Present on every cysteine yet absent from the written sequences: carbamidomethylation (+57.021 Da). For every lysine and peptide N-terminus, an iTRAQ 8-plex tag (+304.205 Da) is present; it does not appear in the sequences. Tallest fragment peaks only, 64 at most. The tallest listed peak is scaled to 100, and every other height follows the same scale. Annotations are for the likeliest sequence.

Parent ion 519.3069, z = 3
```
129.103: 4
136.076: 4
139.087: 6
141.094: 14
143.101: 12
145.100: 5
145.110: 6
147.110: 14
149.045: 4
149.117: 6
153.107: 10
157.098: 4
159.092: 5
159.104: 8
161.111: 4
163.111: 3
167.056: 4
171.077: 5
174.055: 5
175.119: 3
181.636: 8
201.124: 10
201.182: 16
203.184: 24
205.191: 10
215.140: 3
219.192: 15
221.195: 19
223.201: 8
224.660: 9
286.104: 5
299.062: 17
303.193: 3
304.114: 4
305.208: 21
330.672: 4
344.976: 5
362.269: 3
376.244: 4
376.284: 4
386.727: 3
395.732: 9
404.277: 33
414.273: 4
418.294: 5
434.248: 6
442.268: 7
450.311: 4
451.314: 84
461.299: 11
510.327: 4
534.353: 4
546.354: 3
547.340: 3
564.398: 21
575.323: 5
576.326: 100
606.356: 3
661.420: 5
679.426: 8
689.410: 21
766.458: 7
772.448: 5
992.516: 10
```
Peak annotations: b3 at 576.326, y1 at 451.314, b1 at 404.277, y2 at 564.398, cleaved tag at 305.208, b4 at 689.410, b2 at 461.299, b7 at 992.516, y3 at 679.426, y4 at 766.458, y5²⁺ at 434.248, b5-H2O at 772.448, y3-H2O at 661.420, a1 at 376.284, TSD internal at 304.114, IT internal at 215.140
Best candidate: VGDITSDIK
Confidence in the match: almost certain
PTMs: only the fixed ones
Chemical formula: C54[13C]14H118N16[15N]2O22
Theoretical neutral mass: 1554.9078 Da

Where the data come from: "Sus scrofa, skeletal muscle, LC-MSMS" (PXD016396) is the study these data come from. The biological source of the sample is Sus scrofa domesticus. The sample: run type: fraction series; strain: Duroc x Landrace x Large White crossbred; material: longissimus dorsi skeletal muscle; multiplexed diets: control (1.31% lysine), lysine deficiency (0.83% lysine), lysine rescue, pooled reference; fraction: 10. enzyme=trypsin. Spectra from Orbitrap Fusion, fragmentation method HCD.